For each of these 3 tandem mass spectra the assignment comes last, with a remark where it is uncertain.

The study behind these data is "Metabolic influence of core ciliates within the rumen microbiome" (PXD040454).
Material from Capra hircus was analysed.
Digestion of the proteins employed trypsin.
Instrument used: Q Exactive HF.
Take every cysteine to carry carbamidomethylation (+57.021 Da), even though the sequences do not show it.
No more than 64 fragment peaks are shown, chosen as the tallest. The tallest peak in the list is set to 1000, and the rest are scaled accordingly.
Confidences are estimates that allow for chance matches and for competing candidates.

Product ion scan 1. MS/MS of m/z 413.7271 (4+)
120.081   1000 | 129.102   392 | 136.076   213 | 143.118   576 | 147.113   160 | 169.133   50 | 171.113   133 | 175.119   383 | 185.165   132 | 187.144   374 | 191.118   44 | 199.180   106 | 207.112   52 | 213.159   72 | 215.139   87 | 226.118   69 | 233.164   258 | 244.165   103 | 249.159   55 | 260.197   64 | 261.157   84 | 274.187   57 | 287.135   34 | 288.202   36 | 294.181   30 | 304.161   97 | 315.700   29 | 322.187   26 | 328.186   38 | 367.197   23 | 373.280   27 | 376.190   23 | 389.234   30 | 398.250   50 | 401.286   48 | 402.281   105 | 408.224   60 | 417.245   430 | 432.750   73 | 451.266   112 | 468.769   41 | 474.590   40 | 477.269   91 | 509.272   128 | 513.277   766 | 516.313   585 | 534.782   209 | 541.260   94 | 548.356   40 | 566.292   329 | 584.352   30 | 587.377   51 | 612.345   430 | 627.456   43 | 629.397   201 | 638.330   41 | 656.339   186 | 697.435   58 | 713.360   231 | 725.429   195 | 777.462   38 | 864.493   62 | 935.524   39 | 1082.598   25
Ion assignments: 175.119 -> y1, 274.187 -> y2, 402.281 -> y3, 315.700 -> y5 2+, 777.462 -> y6, 389.234 -> y6 2+, 864.493 -> y7, 432.750 -> y7 2+, 935.524 -> y8, 1082.598 -> y9, 213.159 -> b2, 328.186 -> b3, 185.165 -> a2, 120.081 -> immonium F
Peptide call: VLN[Deamidated]NQFASFIDKVR [0.70] or VLNN[Deamidated]QFASFIDKVR [0.15]
Observed mass: 1650.879 Da

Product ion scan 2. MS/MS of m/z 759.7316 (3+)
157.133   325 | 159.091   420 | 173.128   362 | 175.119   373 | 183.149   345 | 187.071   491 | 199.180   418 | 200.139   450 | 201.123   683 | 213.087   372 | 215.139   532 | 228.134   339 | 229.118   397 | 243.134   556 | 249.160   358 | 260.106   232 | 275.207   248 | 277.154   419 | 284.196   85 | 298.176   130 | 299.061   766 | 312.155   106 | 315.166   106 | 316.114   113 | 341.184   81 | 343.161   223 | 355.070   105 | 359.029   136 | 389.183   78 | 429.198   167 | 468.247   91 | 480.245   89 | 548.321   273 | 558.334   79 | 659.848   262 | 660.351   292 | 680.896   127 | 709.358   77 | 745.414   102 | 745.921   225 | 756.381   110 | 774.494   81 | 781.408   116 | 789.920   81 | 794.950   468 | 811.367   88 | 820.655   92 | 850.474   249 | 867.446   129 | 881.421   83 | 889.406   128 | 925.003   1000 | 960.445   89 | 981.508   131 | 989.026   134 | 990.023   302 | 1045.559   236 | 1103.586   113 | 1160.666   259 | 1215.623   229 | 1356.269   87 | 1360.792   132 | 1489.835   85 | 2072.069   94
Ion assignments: 275.207 -> y2, 548.321 -> y4, 774.494 -> y6, 1160.666 -> y9, 1360.792 -> y11, 680.896 -> y11 2+, 1489.835 -> y12, 745.414 -> y12 2+, 794.950 -> y13 2+, 989.026 -> y16 2+, 1045.559 -> y17 2+, 187.071 -> b2, 429.198 -> b4, 850.474 -> y14-NH3 2+, 745.921 -> y12 2+ isotope
Peptide call: ADLEMQVESLKEELICLKK selected as M+1 [0.90] or ADLEMQ[Deamidated]VESLKEELICLKK [0.10]
Either deamidation, or the instrument picked a heavier isotope.
Protein match: Keratin 36 (KRT36, A0A452FUX2)
Observed mass: 2276.173 Da (M+1 peak)
Residues the ladder does not order: A1-D2, M5-Q6, S9-L10, K11-E13, C16-L17

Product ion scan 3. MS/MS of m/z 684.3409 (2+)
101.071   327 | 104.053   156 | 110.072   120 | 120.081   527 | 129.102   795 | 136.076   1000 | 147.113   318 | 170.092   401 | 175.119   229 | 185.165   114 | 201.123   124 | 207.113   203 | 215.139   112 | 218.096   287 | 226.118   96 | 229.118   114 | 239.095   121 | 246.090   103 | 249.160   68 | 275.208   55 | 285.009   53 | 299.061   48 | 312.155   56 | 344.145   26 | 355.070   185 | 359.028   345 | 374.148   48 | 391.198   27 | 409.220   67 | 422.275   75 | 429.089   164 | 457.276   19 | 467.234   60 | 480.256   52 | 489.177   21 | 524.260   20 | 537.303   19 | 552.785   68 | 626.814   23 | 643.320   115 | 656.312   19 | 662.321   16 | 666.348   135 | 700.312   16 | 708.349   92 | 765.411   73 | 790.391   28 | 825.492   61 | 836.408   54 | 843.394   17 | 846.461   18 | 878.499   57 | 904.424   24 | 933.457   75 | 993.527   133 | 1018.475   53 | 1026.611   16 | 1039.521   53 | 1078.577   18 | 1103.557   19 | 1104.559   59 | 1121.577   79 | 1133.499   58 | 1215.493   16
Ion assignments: 147.113 -> y1, 275.208 -> y2, 422.275 -> y3, 537.303 -> y4, 666.348 -> y5, 765.411 -> y6, 878.499 -> y7, 993.527 -> y8, 1121.577 -> y9, 626.814 -> y10 2+, 246.090 -> b2, 374.148 -> b3, 489.177 -> b4, 129.102 -> y1-H2O, 1104.559 -> y9-NH3, 552.785 -> y9-NH3 2+, 218.096 -> a2, 344.145 -> VED internal, 391.198 -> DFK internal, 101.071 -> immonium Q, 104.053 -> immonium M, 120.081 -> immonium F
Peptide call: NMQDLVEDFKK selected as M+1 [0.99]
Observed mass: 1366.667 Da (M+1 peak)
Residues the ladder does not order: none